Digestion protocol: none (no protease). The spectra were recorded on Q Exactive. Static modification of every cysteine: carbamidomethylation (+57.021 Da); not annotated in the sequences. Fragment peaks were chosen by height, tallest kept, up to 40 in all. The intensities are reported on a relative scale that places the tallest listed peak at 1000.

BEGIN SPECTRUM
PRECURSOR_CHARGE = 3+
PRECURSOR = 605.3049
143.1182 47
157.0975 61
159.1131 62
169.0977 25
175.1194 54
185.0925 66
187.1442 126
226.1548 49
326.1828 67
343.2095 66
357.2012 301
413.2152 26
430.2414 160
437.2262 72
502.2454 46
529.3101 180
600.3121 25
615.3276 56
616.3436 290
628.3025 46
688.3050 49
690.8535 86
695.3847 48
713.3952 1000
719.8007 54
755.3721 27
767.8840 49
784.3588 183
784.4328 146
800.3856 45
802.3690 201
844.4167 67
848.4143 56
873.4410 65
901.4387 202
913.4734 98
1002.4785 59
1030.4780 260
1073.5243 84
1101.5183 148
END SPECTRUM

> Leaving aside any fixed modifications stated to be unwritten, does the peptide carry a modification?
None to report.

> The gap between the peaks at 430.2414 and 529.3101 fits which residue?
Here the gap is 99.0687, a match for valine (V) with its residue mass of 99.0684.

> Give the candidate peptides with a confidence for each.
ADGREVSSVEAPSVSPAR (prob. 0.99)

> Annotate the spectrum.
- y1, 175.1194
- y3, 343.2095
- y4, 430.2414
- y5, 529.3101
- y6, 616.3436
- y7, 713.3952
- y7++, 357.2012
- y8, 784.4328
- y9, 913.4734
- b6, 628.3025
- b8, 802.3690
- b9, 901.4387
- b10, 1030.4780
- b11, 1101.5183
- y3-NH3, 326.1828
- y4-NH3, 413.2152
- y7-H2O, 695.3847
- b8-H2O, 784.3588
- a6, 600.3121
- a9, 873.4410
- a11, 1073.5243
- int PS-CO, 157.0975
- int AP, 169.0977
- int PS, 185.0925

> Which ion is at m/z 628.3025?
That peak, m/z 628.3025, is b6: the first 6 residues (ADGREV), charge 1+.

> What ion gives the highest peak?
m/z 713.3952: y7, the last 7 residues (PSVSPAR), charge 1+.

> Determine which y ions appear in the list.
y1, y3, y4, y5, y6, y7, y8 and y9.